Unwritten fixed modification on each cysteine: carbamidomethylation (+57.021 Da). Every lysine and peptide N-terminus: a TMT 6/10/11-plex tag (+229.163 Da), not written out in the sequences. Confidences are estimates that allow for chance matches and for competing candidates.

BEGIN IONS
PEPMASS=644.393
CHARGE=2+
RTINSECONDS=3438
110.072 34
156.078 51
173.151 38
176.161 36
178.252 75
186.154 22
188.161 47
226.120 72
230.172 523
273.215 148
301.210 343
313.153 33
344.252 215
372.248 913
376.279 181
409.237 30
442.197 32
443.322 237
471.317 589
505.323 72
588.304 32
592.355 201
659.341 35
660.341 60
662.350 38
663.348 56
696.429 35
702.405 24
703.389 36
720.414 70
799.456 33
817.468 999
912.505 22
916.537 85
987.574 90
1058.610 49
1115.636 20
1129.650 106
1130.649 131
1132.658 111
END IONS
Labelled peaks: 226.120 internal PQ | 230.172 cleaved tag | 273.215 a(1)+ | 301.210 b(1)+ | 313.153 internal PQS | 344.252 a(2)+ | 372.248 b(2)+ | 376.279 y(1)+ | 409.237 y(5)++ | 442.197 internal PQSE | 443.322 a(3)+ | 471.317 b(3)+ | 505.323 y(2)+ | 592.355 y(3)+ | 696.429 b(5)+ | 702.405 y(4)-H2O+ | 703.389 y(4)-NH3+ | 720.414 y(4)+ | 799.456 y(5)-H2O+ | 817.468 y(5)+ | 912.505 b(7)+ | 916.537 y(6)+ | 987.574 y(7)+
Proposed peptides:
1. AAVPQSEK | confident, 99%
Formula: C51[13C]8H100N12[15N]2O17
Theoretical neutral mass: 1286.7600 Da
Matched intensity: 84%
Bonds covered: 7 of 7
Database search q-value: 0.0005
Source protein: Glycoside hydrolase family 18 (Dhaf_4489, B8FWJ2)
Position in protein: 160-167
Observed mass: 1286.771 Da
Order not fixed by the main ion series: none

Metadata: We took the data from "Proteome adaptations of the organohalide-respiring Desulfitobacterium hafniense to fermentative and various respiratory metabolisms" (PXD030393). The sample under study is from Desulfitobacterium hafniense DCB-2. Digestion: trypsin. The fragmentation method was HCD, and the measurements were made on Orbitrap Fusion Lumos.